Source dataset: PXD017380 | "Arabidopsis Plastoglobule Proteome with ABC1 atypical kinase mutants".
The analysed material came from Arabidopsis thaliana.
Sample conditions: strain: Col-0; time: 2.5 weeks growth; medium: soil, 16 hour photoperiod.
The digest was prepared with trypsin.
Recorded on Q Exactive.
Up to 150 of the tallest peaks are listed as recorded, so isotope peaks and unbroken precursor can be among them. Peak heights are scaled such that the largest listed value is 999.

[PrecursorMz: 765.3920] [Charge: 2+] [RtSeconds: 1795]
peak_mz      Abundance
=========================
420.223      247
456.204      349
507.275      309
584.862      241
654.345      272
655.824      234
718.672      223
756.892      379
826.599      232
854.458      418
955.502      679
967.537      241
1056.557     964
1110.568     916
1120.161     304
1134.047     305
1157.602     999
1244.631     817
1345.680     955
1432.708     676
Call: PSTSTTTSIFTSATK
Conf.: 99%
Lower-ranked matches: none found
Elemental formula: C65H108N16O26
Backbone bonds with an ion: 9 of 14
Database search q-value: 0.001
Residues whose order the peaks leave open: S8-I9, T11-K15
Matched peaks: 456.204 b5-H2O; 507.275 y5; 654.345 y6; 854.458 y8; 955.502 y9; 1056.557 y10; 1157.602 y11; 1244.631 y12; 1345.680 y13; 1432.708 y14